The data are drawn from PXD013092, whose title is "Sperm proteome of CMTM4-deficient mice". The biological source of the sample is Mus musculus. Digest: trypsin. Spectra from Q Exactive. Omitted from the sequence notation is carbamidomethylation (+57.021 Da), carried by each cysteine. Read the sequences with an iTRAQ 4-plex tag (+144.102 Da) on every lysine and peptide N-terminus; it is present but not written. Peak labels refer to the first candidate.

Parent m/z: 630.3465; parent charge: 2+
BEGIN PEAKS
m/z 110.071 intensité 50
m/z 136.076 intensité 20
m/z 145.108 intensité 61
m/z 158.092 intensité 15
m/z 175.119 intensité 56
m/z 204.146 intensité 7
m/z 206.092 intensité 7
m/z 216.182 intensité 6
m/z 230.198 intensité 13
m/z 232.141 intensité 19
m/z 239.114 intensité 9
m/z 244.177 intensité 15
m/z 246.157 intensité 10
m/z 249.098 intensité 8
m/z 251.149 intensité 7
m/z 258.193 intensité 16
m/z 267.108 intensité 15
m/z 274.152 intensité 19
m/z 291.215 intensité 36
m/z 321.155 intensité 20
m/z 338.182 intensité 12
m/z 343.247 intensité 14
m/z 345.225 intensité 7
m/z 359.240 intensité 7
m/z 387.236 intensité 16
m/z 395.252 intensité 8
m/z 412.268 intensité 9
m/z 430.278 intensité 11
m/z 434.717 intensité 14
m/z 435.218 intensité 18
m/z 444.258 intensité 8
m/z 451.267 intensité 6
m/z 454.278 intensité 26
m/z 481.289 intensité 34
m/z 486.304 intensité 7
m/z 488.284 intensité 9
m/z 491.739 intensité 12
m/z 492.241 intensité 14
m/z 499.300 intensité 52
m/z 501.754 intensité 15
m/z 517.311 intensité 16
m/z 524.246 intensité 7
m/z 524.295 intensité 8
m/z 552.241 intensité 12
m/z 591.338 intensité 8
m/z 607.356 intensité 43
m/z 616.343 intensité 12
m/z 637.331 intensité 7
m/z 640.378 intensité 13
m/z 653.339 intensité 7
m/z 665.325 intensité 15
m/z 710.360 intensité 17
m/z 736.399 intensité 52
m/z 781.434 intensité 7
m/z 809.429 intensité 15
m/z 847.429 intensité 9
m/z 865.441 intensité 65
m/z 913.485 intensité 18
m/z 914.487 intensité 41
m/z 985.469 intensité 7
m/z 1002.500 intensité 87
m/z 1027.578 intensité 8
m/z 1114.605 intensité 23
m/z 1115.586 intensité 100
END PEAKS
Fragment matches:
| m/z | ion |
|---|---|
| 175.119 | y1 |
| 338.182 | y2 |
| 451.267 | y3 |
| 607.356 | y5 |
| 736.399 | y6 |
| 865.441 | y7 |
| 1002.500 | y8 |
| 501.754 | y8^2 |
| 258.193 | b1 |
| 395.252 | b2 |
| 524.295 | b3 |
| 653.339 | b4 |
| 710.360 | b5 |
| 809.429 | b6 |
| 158.092 | y1-NH3 |
| 321.155 | y2-NH3 |
| 847.429 | y7-H2O |
| 985.469 | y8-NH3 |
| 230.198 | a1 |
| 781.434 | a6 |
| 239.114 | internal HE-CO |
| 249.098 | internal HE-H2O |
| 267.108 | internal HE |
| 110.071 | H immonium |
| 136.076 | Y immonium |
| 145.108 | tag ion |
What it could be: {"LHEEGVIYR": "99%"}
PTMs: only the fixed ones
Elemental formula: C54[13C]3H90N15[15N]O16
Bond coverage: 8 of 8
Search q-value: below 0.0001
From protein: Valine--tRNA ligase (Vars1, Q9Z1Q9)
Position in protein: 461-469
Species: Mus musculus